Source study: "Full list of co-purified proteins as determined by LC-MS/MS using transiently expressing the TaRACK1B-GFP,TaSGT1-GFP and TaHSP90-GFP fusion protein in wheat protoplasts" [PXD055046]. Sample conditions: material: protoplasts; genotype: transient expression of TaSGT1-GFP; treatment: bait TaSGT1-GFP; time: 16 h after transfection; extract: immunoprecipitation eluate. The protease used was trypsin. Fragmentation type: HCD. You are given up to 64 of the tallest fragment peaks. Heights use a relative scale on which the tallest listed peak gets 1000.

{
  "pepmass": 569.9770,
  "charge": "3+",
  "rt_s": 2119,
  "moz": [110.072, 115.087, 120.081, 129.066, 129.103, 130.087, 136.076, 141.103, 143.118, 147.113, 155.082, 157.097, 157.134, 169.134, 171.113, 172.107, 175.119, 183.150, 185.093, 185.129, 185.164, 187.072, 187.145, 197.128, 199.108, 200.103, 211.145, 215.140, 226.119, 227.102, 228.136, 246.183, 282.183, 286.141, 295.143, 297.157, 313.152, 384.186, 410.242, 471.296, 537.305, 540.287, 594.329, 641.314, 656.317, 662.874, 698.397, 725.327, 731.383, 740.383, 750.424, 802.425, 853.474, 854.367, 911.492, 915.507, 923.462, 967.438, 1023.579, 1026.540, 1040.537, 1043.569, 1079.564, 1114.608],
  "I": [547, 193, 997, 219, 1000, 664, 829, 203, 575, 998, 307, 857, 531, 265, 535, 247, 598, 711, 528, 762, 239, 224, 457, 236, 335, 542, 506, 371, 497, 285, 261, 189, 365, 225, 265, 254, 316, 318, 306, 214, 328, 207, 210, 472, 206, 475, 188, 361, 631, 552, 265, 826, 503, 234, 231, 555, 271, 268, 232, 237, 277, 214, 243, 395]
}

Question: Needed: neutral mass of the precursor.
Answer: With 1.00728 as the proton mass, (m/z − 1.00728) × 3 = 1706.909 Da.

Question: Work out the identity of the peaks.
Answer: 147.11 is y1 +K | 246.18 is y2 +V | 537.31 is y5 +GYA | 731.38 is y7 +GH | 802.43 is y8 +A | 915.51 is y9 +L | 1043.57 is y10 +Q | 1114.61 is y11 +A | 662.87 is y13 2+ +PL | 698.40 is y14 2+ +A | 185.09 is b2 +SP | 313.15 is b3 +Q | 384.19 is b4 +A | 594.33 is b6 +PL | 129.10 is y1-H2O | 130.09 is y1-NH3 | 1026.54 is y10-NH3 | 295.14 is b3-H2O | 157.10 is a2 | 282.18 is APL internal | 297.16 is PQA internal | 410.24 is QAPL internal | 110.07 is immonium H | 136.08 is immonium Y

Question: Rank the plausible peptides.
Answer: SPQAPLAQLAGHGYAVK 99%
Likely interfering peptide: IAVQAGAAGIIVSNHGAR (3+), giving 175.12 is y1 | 185.13 is b2 | 641.31 is y6 | 740.38 is y7 | 853.47 is y8 | 1023.58 is y10